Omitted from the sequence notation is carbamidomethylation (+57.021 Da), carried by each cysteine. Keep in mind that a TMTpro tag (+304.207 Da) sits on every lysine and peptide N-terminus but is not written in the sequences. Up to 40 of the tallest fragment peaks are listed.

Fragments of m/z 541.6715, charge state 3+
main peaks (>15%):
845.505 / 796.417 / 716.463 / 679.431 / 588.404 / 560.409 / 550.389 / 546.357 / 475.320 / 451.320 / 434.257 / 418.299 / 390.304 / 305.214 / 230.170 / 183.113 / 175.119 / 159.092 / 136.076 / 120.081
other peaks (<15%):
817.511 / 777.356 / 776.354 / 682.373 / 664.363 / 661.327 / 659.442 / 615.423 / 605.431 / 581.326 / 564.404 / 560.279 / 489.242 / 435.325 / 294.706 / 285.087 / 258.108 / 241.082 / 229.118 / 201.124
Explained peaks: 451.320 = y1 +K, 550.389 = y2 +V, 679.431 = y3 +E, 418.299 = b1 +I, 475.320 = b2 +G, 588.404 = b3 +L, 716.463 = b4 +Q, 845.505 = b5 +E, 390.304 = a1, 560.409 = a3, 817.511 = a5, 201.124 = internal EV-CO, 229.118 = internal EV, 258.108 = internal QE, 305.214 = tag ion
Best candidate: IGLQEVEVK 99%
Formula: C61[13C]14H129N13[15N]4O21
Intensity explained: 56%
Species: Rattus norvegicus

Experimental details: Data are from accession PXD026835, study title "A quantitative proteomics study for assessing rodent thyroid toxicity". Biological source: Rattus norvegicus. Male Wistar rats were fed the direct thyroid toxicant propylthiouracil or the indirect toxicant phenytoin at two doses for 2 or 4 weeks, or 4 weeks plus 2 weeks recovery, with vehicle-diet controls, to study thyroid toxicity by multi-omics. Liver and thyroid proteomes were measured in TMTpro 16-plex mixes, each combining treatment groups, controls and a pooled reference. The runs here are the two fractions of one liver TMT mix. Sample details: strain: Wistar (RjHan:WI), male; material: liver; fraction: 1. Cleavage enzyme: trypsin. Instrument: Q Exactive HF (fragmentation by HCD).